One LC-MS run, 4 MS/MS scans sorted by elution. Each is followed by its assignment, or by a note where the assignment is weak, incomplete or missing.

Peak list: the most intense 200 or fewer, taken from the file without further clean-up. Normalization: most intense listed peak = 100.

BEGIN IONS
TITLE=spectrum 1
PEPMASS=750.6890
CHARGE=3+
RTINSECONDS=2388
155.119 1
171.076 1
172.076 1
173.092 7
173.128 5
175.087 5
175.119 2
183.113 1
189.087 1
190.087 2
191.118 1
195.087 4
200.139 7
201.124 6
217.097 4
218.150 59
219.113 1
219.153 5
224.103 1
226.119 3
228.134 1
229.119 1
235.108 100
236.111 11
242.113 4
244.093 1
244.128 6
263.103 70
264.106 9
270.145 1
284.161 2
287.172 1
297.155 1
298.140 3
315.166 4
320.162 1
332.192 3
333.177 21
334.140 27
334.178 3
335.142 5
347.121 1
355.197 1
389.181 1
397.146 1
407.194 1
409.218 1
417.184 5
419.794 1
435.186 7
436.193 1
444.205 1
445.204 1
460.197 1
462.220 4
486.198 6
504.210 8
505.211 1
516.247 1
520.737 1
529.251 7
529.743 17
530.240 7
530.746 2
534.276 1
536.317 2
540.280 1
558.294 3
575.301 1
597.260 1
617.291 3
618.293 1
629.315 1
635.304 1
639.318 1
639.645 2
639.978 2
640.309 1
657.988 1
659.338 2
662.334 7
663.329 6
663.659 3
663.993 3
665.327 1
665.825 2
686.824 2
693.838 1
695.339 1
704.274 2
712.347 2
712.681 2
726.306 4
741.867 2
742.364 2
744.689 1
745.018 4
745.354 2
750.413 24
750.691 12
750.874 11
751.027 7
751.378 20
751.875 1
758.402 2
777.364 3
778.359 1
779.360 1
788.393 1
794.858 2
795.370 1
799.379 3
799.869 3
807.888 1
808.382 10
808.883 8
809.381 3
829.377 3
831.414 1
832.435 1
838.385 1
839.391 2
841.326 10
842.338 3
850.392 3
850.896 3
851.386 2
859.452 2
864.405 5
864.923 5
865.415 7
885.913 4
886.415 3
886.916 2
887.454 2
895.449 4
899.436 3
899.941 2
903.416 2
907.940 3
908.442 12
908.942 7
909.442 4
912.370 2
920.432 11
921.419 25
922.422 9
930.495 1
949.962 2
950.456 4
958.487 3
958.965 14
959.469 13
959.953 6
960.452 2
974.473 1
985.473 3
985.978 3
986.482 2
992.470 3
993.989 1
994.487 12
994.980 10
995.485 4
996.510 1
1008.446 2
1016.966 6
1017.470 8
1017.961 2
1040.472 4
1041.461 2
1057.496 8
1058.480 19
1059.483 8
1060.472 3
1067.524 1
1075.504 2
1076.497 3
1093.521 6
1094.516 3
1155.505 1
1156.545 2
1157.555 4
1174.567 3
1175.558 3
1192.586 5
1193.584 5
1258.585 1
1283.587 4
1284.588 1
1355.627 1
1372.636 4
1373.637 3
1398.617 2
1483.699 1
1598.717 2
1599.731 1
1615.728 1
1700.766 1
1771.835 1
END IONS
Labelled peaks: nothing assigned
Potential peptides: unassigned

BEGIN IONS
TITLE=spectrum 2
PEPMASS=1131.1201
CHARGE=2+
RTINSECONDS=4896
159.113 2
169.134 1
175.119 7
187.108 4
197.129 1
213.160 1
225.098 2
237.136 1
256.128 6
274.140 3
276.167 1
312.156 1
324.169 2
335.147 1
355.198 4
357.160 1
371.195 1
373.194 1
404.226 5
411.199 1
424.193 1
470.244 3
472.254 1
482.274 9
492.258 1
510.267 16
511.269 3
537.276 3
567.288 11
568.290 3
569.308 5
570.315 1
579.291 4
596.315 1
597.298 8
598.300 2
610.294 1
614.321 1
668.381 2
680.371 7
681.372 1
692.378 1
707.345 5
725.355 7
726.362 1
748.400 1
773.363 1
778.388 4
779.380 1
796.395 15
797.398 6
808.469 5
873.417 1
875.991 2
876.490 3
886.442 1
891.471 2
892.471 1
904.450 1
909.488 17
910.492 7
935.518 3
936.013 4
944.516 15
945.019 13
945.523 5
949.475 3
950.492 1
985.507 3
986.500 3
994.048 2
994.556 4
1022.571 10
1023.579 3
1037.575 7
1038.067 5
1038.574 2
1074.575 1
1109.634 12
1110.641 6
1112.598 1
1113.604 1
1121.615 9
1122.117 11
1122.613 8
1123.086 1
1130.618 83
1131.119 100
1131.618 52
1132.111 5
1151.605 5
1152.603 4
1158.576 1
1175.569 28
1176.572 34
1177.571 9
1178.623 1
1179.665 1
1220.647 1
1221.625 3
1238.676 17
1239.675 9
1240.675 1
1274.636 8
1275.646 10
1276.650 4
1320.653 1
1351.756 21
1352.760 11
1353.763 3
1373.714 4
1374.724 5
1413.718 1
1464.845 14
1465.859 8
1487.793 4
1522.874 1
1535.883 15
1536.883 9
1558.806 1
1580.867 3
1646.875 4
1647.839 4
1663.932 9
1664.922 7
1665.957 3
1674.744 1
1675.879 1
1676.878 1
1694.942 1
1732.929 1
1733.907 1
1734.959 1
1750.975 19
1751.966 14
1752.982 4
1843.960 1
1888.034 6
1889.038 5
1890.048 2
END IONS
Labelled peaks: nothing assigned
Potential peptides: unassigned
Part of the spectrum fits: SVSVHSQAIIESLTKIYGATR (2+), giving y1 175.119, b2 187.108, b3 274.140, y2 276.167, y4 404.226, b5 510.267, y5 567.288, b6 597.298, y6 680.371, b7 725.355, b8 796.395, y7 808.469, y10 1109.634, b11 1151.605, y11 1238.676, y12 1351.756, y13 1464.845, y14 1535.883, b15 1580.867, y15 1663.932, y16 1750.975, y17 1888.034

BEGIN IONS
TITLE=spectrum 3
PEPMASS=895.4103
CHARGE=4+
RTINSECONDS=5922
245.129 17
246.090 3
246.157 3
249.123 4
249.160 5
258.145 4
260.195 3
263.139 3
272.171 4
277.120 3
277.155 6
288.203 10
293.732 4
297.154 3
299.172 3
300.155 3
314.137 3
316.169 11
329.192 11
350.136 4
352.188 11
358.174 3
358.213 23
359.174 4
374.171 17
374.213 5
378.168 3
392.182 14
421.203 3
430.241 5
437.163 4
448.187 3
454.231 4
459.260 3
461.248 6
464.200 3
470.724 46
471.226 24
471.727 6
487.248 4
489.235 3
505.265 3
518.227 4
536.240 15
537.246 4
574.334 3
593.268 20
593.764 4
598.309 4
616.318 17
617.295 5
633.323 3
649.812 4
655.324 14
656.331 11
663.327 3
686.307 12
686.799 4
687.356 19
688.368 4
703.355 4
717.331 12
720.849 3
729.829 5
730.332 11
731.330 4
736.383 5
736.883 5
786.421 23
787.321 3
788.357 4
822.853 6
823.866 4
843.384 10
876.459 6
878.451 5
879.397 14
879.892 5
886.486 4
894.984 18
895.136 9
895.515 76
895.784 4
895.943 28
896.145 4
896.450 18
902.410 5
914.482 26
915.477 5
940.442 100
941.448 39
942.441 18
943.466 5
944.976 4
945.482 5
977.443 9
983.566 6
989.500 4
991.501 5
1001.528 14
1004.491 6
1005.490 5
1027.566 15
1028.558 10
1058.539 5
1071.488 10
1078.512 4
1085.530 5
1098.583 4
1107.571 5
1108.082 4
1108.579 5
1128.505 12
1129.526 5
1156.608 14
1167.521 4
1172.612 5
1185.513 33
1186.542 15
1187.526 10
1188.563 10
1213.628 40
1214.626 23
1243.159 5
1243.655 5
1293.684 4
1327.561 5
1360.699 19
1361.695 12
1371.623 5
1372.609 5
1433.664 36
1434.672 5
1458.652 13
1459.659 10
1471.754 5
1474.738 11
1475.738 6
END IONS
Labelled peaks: nothing assigned
Potential peptides: no reliable match

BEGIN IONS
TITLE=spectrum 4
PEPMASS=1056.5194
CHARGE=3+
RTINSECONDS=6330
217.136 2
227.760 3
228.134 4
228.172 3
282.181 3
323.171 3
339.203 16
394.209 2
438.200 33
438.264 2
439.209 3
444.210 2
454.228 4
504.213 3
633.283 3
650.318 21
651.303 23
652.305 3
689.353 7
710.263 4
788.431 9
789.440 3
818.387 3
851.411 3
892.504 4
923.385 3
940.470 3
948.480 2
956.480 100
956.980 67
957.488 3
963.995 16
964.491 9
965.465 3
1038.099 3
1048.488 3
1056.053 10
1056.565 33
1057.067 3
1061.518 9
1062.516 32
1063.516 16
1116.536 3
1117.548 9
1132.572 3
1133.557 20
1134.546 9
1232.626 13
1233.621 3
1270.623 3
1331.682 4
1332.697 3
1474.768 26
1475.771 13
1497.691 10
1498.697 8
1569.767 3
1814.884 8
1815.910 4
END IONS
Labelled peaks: nothing assigned
Potential peptides: no peptide assigned

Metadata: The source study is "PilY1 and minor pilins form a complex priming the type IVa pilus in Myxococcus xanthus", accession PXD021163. Sample source (organism): Myxococcus xanthus DK 1622. Sample conditions: strain: DK1622 derivative. Cleavage enzyme: trypsin. Which instrument? Q Exactive.